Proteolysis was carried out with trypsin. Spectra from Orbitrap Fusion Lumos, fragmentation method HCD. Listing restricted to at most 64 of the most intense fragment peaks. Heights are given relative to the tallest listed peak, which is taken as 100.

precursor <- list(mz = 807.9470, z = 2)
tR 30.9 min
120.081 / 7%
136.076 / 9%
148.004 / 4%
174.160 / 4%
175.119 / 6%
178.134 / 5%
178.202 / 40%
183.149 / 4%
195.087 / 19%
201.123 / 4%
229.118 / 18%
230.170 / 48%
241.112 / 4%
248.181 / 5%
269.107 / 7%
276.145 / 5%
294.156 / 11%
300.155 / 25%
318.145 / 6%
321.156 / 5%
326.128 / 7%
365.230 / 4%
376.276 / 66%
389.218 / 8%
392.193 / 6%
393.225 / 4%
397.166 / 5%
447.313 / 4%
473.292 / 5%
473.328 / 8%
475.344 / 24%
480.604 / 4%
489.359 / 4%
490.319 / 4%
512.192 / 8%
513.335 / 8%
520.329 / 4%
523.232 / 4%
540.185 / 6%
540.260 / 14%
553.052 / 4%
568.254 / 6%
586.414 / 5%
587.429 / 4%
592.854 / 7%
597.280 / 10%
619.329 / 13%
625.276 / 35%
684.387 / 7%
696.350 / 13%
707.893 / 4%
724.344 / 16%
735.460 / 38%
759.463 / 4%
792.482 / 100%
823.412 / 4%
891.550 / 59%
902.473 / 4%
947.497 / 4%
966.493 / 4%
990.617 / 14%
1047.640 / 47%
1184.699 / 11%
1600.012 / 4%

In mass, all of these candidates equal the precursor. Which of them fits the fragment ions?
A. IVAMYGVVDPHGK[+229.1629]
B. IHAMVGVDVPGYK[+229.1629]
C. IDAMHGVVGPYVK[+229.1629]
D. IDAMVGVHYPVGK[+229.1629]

The answer is C.

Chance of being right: 0.99
Peaks accounted for: y1 +K[+229.1629] at 376.28; y2 +V at 475.34; y4 +PY at 735.46; y5 +G at 792.48; y6 +V at 891.55; y7 +V at 990.62; y8 +G at 1047.64; y9 +H at 1184.70; y9²⁺ at 592.85; b2 +ID at 229.12; b3 +A at 300.16; b5 +MH at 568.25; b6 +G at 625.28; b7 +V at 724.34; b8 +V at 823.41; a2 at 201.12; a5 at 540.26; a6 at 597.28; a7 at 696.35; int HG at 195.09; int MH-CO at 241.11; int MH at 269.11; int HGV at 294.16; int GPY at 318.15; int MHG at 326.13; int HGVV at 393.23; int AMHG at 397.17; Y immonium at 136.08; cleaved tag at 230.17